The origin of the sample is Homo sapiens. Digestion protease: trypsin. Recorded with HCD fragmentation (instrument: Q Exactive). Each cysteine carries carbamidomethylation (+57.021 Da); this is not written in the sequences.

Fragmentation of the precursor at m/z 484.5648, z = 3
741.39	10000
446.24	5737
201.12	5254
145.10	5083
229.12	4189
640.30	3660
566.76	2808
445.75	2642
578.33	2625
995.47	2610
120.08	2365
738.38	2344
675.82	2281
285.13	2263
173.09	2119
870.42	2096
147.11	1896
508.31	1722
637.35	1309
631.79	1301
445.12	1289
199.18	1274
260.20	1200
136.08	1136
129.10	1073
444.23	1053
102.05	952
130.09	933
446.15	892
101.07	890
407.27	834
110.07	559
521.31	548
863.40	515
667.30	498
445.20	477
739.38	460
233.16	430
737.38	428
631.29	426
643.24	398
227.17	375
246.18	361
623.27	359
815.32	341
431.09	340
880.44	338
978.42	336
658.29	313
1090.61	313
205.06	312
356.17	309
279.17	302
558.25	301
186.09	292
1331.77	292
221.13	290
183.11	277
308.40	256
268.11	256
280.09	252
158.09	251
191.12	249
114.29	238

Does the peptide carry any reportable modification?
No modification to report.

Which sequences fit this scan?
TAFHDNEETFLK (0.99)

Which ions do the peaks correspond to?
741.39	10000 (?)
446.24	5737 (?)
201.12	5254 (?)
145.10	5083 (a2)
229.12	4189 (b4++)
640.30	3660 (y10++)
566.76	2808 (y9++)
445.75	2642 (?)
578.33	2625 (?)
995.47	2610 (y8)
120.08	2365 (imm F)
738.38	2344 (?)
675.82	2281 (y11++)
285.13	2263 (FH internal)
173.09	2119 (b2)
870.42	2096 (?)
147.11	1896 (y1)
508.31	1722 (y4)
637.35	1309 (y5)
631.79	1301 (y10-NH3++)
445.12	1289 (?)
199.18	1274 (?)
260.20	1200 (y2)
136.08	1136 (?)
129.10	1073 (y1-H2O)
444.23	1053 (?)
102.05	952 (imm E)
130.09	933 (y1-NH3)
446.15	892 (?)
101.07	890 (?)
407.27	834 (y3)
110.07	559 (imm H)
521.31	548 (?)
863.40	515 (y7-NH3)
667.30	498 (y11-NH3++)
445.20	477 (?)
739.38	460 (?)
233.16	430 (?)
737.38	428 (?)
631.29	426 (y10-H2O++)
643.24	398 (?)
227.17	375 (?)
246.18	361 (?)
623.27	359 (?)
815.32	341 (b7)
431.09	340 (?)
880.44	338 (y7)
978.42	336 (?)
658.29	313 (?)
1090.61	313 (?)
205.06	312 (?)
356.17	309 (AFH internal)
279.17	302 (?)
558.25	301 (y9-NH3++)
186.09	292 (?)
1331.77	292 (?)
221.13	290 (?)
183.11	277 (?)
308.40	256 (?)
268.11	256 (?)
280.09	252 (?)
158.09	251 (?)
191.12	249 (?)
114.29	238 (?)

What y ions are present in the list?
y1, y2, y3, y4, y5, y7, y8, y9, y10 and y11.

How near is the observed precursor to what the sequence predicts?
The mass error is -0.2 ppm, as the calculated m/z is 484.5649.